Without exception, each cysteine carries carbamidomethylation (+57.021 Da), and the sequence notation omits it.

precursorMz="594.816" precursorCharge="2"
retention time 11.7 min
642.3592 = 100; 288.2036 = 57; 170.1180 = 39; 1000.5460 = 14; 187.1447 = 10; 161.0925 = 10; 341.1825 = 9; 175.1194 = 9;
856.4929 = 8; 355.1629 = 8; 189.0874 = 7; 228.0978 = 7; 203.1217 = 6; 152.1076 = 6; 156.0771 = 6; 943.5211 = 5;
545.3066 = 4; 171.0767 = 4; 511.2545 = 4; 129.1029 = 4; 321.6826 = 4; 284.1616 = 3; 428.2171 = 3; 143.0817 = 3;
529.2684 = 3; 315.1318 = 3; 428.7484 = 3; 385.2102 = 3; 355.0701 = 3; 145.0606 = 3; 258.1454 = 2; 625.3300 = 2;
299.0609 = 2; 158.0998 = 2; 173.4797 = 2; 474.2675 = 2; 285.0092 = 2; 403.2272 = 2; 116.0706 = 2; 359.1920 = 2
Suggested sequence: TSGSK(hib)PAADIR 90%
Formula: C49H85N15O19
Explained intensity: 73%
Protein: Cell adhesion molecule 2 (Cadm2, Q8BLQ9)
Neutral mass: 1187.617 Da
Residues whose order the peaks leave open: T1-S2
Peaks accounted for: 175.1194 (y1); 288.2036 (y2); 403.2272 (y3); 474.2675 (y4); 545.3066 (y5); 642.3592 (y6); 321.6826 (y6++); 856.4929 (y7); 428.7484 (y7++); 943.5211 (y8); 1000.5460 (y9); 189.0874 (b2); 625.3300 (y6-NH3); 171.0767 (b2-H2O); 228.0978 (b3-H2O); 315.1318 (b4-H2O); 529.2684 (b5-H2O); 161.0925 (a2); 143.0817 (internal AA); 145.0606 (internal SG); 341.1825 (internal GSK(hib)-H2O); 355.1629 (internal PAAD); 359.1920 (internal GSK(hib))

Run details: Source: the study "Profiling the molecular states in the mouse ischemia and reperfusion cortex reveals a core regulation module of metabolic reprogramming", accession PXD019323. The sample originates from Mus musculus. Enzyme: trypsin. Fragment spectra were generated by HCD and measured on Q Exactive Plus.